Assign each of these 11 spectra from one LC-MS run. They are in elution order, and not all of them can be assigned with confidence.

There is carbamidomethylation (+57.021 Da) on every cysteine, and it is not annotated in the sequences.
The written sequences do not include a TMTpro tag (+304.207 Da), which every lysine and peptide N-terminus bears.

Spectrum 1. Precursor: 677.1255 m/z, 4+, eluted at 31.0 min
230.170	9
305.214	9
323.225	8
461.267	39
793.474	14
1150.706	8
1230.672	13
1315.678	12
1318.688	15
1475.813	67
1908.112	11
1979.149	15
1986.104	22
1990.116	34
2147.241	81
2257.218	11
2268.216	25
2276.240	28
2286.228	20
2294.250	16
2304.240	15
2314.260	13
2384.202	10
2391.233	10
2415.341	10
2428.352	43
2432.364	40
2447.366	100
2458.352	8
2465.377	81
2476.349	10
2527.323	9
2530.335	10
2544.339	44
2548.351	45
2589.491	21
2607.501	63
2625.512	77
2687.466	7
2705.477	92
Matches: {"SS(ph)PAAKPGSTPSRPSSAK": 0.70, "S(ph)SPAAKPGSTPSRPSSAK": 0.10, "another sequence or form": 0.20}
Annotated peaks (best match): tag ion at 305.214 | b2-98 at 461.267 | y5 at 793.474 | b6 at 1230.672 | y12 at 1475.813 | y13 at 1908.112 | y14 at 1979.149 | y16 at 2147.241 | p at 2705.477

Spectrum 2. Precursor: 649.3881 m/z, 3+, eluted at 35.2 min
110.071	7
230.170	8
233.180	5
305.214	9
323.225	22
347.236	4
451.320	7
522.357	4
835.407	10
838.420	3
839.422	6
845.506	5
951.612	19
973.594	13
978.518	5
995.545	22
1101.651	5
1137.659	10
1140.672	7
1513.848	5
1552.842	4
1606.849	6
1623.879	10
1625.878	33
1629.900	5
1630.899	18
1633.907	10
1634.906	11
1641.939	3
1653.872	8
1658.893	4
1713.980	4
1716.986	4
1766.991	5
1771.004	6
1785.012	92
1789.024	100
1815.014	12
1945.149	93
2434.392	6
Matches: unknown

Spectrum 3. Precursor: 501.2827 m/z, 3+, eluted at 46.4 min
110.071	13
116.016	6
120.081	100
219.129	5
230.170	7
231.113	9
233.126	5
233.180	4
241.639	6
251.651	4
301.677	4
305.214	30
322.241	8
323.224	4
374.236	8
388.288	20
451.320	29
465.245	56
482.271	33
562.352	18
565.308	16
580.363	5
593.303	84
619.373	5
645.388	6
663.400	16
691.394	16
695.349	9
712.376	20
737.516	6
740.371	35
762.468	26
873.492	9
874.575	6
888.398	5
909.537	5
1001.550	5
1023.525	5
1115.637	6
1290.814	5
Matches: {"CQFVT(-h2o)EK": 0.85, "CQFVTE(-h2o)K": 0.05}
Annotated peaks (best match): F immonium at 120.081 | tag ion at 305.214 | y1 at 451.320 | b1 at 465.245 | y2-18 at 562.352 | a2 at 565.308 | y2 at 580.363 | b2 at 593.303 | y3-18 at 645.388 | y3 at 663.400 | a3 at 712.376 | b3 at 740.371 | y4 at 762.468 | y5 at 909.537

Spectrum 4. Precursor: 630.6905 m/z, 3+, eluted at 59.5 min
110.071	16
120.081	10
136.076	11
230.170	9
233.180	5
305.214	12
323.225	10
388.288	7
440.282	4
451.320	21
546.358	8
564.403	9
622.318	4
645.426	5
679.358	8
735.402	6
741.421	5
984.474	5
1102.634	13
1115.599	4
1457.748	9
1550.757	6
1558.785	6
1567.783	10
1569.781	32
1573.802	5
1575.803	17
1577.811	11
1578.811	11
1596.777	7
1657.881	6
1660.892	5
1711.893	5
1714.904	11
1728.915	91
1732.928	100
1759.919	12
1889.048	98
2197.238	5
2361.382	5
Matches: {"SGNIVAGIANESK, carrying a sodium ion in place of a proton (+21.982 Da) at an undetermined site": 0.40, "another sequence or form": 0.60}
Annotated peaks: tag ion at 305.214 | y1 at 451.320 | y8 at 1115.599

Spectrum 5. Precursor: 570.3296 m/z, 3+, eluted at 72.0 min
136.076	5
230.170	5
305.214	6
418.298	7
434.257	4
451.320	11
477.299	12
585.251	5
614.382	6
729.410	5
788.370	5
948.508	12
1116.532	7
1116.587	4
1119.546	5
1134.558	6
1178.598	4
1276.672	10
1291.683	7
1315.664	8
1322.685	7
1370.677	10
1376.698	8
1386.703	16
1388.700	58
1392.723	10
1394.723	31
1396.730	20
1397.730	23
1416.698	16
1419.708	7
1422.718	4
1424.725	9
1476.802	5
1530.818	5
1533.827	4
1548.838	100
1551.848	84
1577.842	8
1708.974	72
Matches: {"IITEGFEAAK + a sodium ion in place of a proton (+21.982 Da) (site open)": 0.40, "another sequence or form": 0.60}
Annotated peaks: tag ion at 305.214 | b1 at 418.298 | y1 at 451.320 | y6 at 948.508 | b7 at 1116.587 | y8 at 1178.598 | y9 at 1291.683 | p at 1708.974

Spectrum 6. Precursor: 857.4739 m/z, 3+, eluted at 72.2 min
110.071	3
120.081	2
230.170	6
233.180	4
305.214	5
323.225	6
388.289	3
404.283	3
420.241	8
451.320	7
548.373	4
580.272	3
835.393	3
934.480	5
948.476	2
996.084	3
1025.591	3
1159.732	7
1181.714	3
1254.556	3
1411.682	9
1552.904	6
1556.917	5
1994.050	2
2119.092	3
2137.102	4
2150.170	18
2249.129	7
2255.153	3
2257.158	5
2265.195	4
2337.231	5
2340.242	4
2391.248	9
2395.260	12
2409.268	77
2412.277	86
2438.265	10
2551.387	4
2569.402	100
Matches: {"DCPTGILNVDEFKK, carrying a sodium ion in place of a proton (+21.982 Da) at an undetermined site": 0.40, "another sequence or form": 0.60}
Annotated peaks: F immonium at 120.081 | tag ion at 305.214 | b1 at 420.241 | y1 at 451.320 | b2 at 580.272 | b5 at 835.393 | b6 at 948.476 | y12^2 at 996.084 | y4 at 1159.732 | b10 at 1411.682

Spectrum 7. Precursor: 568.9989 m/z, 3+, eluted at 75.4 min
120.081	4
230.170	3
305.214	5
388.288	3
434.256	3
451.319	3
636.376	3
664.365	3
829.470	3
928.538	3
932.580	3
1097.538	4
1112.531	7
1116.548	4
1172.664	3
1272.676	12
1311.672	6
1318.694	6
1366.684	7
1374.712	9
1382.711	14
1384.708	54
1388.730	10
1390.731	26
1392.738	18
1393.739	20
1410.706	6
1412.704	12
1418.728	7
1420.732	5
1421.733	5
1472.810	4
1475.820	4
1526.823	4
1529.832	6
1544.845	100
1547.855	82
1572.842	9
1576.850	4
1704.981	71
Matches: {"EVMIVGIGEK and a sodium ion in place of a proton (+21.982 Da), position not fixed by the fragments": 0.40, "another sequence or form": 0.60}
Annotated peaks: tag ion at 305.214 | b1 at 434.256 | y1 at 451.319 | y9^2 at 636.376 | b3 at 664.365 | y5 at 829.470 | y6 at 928.538 | y8 at 1172.664 | p at 1704.981

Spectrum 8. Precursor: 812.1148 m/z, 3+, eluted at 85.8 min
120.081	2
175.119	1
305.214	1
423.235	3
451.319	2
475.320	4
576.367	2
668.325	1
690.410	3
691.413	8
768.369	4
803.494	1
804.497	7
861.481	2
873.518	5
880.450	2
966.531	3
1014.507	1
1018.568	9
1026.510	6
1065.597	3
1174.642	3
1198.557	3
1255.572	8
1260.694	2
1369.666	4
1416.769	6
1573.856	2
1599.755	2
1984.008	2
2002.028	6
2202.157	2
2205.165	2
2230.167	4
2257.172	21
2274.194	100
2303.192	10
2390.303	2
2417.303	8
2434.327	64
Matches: not identified

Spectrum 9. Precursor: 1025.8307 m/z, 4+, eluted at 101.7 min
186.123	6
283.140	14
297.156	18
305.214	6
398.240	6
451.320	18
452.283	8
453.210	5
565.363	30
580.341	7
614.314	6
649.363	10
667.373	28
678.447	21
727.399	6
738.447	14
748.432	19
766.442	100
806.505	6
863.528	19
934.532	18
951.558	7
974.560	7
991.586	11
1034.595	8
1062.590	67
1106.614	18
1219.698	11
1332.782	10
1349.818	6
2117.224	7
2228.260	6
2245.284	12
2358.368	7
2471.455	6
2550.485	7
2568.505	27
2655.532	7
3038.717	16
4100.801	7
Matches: {"FLEGVRNVASVCLQIGYPTVASVPHSIIN(deam)GYK isolated at M+2": 0.50, "PENSRVIIEGGGALAALQAM(ox)KAHPQEAGVQK isolated at M+1": 0.10, "FLEGVRNVASVCLQIGYPTVASVPHSIINGYK isolated at M+3": 0.05, "another sequence or form": 0.35}
Annotated peaks (best match): tag ion at 305.214 | y1 at 451.320 | b1 at 452.283 | b2 at 565.363 | y9^2 at 667.373 | b8 at 1219.698

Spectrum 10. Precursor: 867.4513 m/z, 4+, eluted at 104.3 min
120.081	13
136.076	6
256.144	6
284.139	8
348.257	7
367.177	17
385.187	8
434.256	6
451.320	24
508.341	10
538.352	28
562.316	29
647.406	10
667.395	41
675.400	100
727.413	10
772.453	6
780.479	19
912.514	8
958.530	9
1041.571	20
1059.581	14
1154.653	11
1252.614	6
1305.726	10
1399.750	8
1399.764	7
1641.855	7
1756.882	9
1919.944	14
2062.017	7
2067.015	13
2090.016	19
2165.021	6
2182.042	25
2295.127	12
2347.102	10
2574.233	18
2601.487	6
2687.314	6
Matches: {"EQIPWTLIDFYDNQPCINLIESK with a sodium ion in place of a proton (+21.982 Da); the site is not settled": 0.90}
Annotated peaks: F immonium at 120.081 | Y immonium at 136.076 | int PW-28 at 256.144 | int PW at 284.139 | int PWT-18 at 367.177 | int PWT at 385.187 | b1 at 434.256 | y1 at 451.320 | y2 at 538.352 | b2 at 562.316 | a3 at 647.406 | y3 at 667.395 | b3 at 675.400 | b4 at 772.453 | y4 at 780.479 | b5 at 958.530 | b6-18 at 1041.571 | b6 at 1059.581 | b7-18 at 1154.653 | y12 at 1756.882 | y13 at 1919.944 | a14 at 2062.017 | y14 at 2067.015 | b14 at 2090.016 | y15-17 at 2165.021 | y15 at 2182.042 | y16 at 2295.127 | b16 at 2347.102 | b18 at 2574.233 | b19 at 2687.314

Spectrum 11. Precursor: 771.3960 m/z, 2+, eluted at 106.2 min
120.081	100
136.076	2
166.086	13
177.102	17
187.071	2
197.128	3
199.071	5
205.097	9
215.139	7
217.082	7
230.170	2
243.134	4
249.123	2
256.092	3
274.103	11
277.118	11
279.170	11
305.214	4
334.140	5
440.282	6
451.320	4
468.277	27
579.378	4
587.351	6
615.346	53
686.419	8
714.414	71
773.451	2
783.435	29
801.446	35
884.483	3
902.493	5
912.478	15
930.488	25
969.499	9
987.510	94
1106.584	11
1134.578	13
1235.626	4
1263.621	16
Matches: {"YFVSEGFELF": 0.99}
Annotated peaks: F immonium at 120.081 | Y immonium at 136.076 | y1 at 166.086 | int GF-28 at 177.102 | int EG at 187.071 | int SE-18 at 199.071 | int GF at 205.097 | int EL-28 at 215.139 | int SE at 217.082 | int EL at 243.134 | int FE-28 at 249.123 | int SEG-18 at 256.092 | int SEG at 274.103 | int FE at 277.118 | y2 at 279.170 | tag ion at 305.214 | int EGF at 334.140 | a1 at 440.282 | b1 at 468.277 | a2 at 587.351 | b2 at 615.346 | a3 at 686.419 | b3 at 714.414 | a4 at 773.451 | b4-18 at 783.435 | b4 at 801.446 | a5 at 902.493 | b5-18 at 912.478 | b5 at 930.488 | b6-18 at 969.499 | b6 at 987.510 | a7 at 1106.584 | b7 at 1134.578 | a8 at 1235.626 | b8 at 1263.621

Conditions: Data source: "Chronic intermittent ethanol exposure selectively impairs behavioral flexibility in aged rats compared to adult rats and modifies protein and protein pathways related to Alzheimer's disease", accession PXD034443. This one is from Rattus norvegicus. Sample details: material: hippocampus; time: aged (70 weeks old at start); tmt mix: ethanol gavage and water gavage rats; fraction: 17. Digestion enzyme: trypsin. Instrument: Q Exactive HF.